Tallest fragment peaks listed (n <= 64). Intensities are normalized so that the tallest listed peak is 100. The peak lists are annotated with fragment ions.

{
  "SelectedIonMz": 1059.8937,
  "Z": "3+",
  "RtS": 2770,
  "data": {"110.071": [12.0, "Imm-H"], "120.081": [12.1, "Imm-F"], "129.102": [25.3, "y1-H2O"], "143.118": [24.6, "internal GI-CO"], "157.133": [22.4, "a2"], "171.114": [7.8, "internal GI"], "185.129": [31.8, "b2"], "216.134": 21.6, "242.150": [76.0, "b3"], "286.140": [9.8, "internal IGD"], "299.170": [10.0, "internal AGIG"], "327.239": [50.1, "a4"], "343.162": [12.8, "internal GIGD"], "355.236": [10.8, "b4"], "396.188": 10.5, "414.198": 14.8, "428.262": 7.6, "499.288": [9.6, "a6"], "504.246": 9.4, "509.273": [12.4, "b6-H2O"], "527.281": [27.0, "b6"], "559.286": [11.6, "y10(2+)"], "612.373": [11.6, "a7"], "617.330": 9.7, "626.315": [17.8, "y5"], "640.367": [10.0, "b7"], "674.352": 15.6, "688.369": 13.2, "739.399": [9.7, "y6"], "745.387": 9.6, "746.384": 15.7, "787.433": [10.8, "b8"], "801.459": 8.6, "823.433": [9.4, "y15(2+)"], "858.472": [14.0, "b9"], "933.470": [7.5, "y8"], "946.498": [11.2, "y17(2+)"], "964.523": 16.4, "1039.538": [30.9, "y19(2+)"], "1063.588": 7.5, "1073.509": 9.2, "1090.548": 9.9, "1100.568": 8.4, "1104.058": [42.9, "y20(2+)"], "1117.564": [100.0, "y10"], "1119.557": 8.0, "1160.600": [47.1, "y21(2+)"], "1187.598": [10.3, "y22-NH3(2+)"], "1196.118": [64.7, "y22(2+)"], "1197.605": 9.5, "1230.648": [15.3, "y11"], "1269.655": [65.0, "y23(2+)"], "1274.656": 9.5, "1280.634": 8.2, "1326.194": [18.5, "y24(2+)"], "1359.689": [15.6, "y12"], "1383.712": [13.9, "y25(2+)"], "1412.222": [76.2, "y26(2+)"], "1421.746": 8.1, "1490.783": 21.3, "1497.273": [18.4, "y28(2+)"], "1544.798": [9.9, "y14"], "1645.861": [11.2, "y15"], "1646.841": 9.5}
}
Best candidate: IAGIGDLFAIEGEFVTGKEIPSGHINTTYK (very high, 99%)
Calculated monoisotopic mass: 3176.6394 Da | From protein: Aminoglycoside phosphotransferase (Amuc_0729, B2UQ31) | Protein positions: 18-47 | Organism: Akkermansia muciniphila | Precursor neutral mass: 3176.659 Da | Order not fixed by the main ion series: I1-A2, G12-E13, F14-V15, G17-K18, P21-S22, G23-H24, N26-K30

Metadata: The sample under study is from Akkermansia muciniphila ATCC BAA-835. Conditions of this sample: strain: MucT (ATCC BAA-835); material: cells; medium: basal medium; treatment: vehicle control; time: 12 h. Proteolysis was carried out with trypsin. Spectra from Orbitrap Exploris 480, fragmentation method HCD.